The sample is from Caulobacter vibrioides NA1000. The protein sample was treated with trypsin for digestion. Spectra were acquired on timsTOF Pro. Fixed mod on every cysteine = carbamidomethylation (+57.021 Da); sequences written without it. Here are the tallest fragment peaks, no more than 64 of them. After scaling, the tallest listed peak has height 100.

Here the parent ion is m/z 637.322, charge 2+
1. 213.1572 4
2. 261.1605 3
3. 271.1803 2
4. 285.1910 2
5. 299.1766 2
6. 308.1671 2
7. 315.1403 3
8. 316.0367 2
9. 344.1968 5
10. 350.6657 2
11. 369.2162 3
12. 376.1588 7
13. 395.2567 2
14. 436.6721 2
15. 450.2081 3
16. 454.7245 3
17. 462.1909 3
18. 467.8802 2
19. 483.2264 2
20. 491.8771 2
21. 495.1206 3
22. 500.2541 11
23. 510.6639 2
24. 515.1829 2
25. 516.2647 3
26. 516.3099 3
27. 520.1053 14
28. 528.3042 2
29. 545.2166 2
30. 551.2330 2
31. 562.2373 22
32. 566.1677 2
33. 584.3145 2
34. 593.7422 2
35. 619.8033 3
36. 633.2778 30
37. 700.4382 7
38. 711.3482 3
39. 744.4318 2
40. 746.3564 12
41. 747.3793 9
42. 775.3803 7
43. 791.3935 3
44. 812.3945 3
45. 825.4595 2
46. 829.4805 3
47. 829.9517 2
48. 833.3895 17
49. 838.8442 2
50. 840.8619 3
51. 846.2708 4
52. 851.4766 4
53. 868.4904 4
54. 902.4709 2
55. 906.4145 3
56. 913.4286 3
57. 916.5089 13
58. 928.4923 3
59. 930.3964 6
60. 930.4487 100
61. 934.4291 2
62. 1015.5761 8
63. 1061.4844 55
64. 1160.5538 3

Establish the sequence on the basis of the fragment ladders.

With a charge of 2+, the precursor at m/z 637.322 amounts to 1272.629 Da as a neutral molecule.

y ladder, starting at 19.018 for water plus a proton, read from the C-terminus:
y ion 376.1588: +357.1410 = a gap that this step does not resolve
y ion 562.2373: +186.0785 = W
y ion 633.2778: +71.0405 = A
y ion 746.3564: +113.0786 = L/I
y ion 833.3895: +87.0331 = S
y ion 930.4487: +97.0592 = P
y ion 1061.4844: +131.0357 = M
y ion 1160.5538: +99.0694 = V
Delta mass, final y ion to intact peptide (MH+): 113.08 = L/I

b series, read from the N-terminus, beginning at a proton (1.007):
b2 213.1572: +212.1499 = a gap that could be L/I + V
b3 344.1968: +131.0396 = M

So far the sequence reads LVMPSLAW<357.1410>, with masses in place of the unread parts. Mass does not tell L from I, so L stands for either.

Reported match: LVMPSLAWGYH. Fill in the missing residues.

Gap 357.1410 -> GYH (357.144)
Whole peptide: calculated 1272.633 Da, measured 1272.629.

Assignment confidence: confident
Peak assignments: 376.16 y3, 562.24 y4, 633.28 y5, 746.36 y6, 833.39 y7, 930.45 y8, 1061.48 y9, 1160.55 y10, 213.16 b2, 344.20 b3